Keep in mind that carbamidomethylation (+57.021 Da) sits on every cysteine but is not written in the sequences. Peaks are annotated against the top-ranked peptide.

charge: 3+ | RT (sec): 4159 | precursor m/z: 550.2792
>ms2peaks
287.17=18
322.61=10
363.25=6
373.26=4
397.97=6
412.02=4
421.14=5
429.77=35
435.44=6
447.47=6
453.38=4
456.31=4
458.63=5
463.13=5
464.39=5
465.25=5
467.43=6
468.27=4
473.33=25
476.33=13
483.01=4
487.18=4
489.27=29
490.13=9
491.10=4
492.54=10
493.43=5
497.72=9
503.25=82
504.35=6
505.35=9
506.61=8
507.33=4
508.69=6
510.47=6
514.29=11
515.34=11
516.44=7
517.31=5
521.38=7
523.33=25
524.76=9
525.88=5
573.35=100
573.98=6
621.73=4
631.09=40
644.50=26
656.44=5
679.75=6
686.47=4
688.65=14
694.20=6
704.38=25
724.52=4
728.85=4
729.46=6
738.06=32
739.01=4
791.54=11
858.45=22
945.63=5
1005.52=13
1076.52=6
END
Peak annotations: {"y10-H2O 2+": 573.35, "b9 2+ or y8 2+": 503.25, "y11 2+": 631.09, "b8 2+": 429.77, "b13 2+": 738.06, "y5": 644.50, "b8": 858.45, "b9": 1005.52, "y4-NH3": 514.29, "y6": 791.54, "b7 2+": 373.26}
Rank 1: MCPPGTTLM[+15.9949]LISRR (confidence 80%); something else (confidence 20%)
Precursor neutral mass: 1647.816 Da

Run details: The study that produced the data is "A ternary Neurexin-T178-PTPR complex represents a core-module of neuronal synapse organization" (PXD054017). Organisms in this study: Mus musculus and Rattus norvegicus. Conditions of this sample: material: brain membrane fraction; treatment: affinity purification with anti-CAC1A; method: Orbitrap Elite, CID top10. Digestion: trypsin. The method of fragmentation was CID. MS2 resolution: low (0.5 m/z tolerance).